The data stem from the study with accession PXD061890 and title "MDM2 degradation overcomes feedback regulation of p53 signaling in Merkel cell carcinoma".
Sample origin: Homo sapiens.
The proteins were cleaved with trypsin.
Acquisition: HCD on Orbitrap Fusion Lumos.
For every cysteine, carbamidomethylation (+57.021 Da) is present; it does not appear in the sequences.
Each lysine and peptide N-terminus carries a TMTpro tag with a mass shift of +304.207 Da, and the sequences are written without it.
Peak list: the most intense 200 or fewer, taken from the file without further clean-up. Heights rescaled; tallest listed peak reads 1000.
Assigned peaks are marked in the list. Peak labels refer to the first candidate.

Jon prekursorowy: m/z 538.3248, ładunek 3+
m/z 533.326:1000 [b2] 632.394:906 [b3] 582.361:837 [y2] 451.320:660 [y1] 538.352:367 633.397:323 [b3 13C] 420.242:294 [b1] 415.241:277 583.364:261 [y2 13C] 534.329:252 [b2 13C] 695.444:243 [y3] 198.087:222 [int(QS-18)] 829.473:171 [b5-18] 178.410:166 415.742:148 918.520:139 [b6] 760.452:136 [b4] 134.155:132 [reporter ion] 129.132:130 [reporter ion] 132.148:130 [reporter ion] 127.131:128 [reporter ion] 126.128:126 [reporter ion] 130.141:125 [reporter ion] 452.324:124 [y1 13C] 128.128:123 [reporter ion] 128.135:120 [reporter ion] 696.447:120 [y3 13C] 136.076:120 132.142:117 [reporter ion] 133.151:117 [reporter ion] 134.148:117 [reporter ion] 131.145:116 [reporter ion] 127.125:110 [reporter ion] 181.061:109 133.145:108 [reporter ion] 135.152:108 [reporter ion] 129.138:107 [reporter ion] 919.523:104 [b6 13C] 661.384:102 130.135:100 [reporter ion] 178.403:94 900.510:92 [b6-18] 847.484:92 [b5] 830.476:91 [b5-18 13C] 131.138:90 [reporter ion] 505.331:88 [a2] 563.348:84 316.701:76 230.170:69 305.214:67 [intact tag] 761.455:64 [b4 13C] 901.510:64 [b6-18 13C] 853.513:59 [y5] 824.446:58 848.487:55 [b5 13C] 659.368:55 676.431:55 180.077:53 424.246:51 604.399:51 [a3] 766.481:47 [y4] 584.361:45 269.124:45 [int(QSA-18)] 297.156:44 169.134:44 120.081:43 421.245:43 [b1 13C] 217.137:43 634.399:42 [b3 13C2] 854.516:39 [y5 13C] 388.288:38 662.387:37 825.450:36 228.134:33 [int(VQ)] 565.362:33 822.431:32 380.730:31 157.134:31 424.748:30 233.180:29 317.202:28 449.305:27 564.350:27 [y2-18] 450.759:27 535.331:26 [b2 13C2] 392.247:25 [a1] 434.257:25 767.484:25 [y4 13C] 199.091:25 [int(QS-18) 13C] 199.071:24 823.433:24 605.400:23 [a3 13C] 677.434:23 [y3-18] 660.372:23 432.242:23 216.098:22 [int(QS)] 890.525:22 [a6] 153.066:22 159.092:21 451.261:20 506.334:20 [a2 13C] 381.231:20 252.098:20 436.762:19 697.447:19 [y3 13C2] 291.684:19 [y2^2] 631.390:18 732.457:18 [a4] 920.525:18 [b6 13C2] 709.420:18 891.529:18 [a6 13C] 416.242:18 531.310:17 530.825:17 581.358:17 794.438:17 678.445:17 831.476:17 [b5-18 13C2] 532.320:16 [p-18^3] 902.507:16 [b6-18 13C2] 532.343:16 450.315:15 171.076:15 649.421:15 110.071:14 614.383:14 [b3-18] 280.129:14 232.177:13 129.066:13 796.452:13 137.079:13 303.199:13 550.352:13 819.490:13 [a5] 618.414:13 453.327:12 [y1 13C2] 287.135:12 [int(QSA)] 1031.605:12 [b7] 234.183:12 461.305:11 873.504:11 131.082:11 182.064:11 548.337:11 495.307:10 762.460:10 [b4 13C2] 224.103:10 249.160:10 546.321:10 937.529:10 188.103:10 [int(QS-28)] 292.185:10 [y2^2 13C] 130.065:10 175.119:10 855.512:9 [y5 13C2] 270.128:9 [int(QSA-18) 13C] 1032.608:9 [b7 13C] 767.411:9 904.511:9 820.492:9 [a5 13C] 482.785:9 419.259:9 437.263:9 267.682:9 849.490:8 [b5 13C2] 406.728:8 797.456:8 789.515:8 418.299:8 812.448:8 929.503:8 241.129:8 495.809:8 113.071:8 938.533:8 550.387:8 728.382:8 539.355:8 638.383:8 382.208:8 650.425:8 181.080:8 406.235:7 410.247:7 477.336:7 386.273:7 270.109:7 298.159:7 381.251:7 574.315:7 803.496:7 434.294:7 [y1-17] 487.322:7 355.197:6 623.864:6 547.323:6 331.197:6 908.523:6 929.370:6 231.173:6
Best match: DIVQSAIMK
How sure: confident
Calculated monoisotopic mass: 1611.9515 Da
Error: +0.7 ppm
Bond coverage: 8 of 8
Protein: NBAS subunit of NRZ tethering complex (NBAS, A2RRP1)
Position in protein: 2035-2043
Species: Homo sapiens
Neutral mass: 1611.953 Da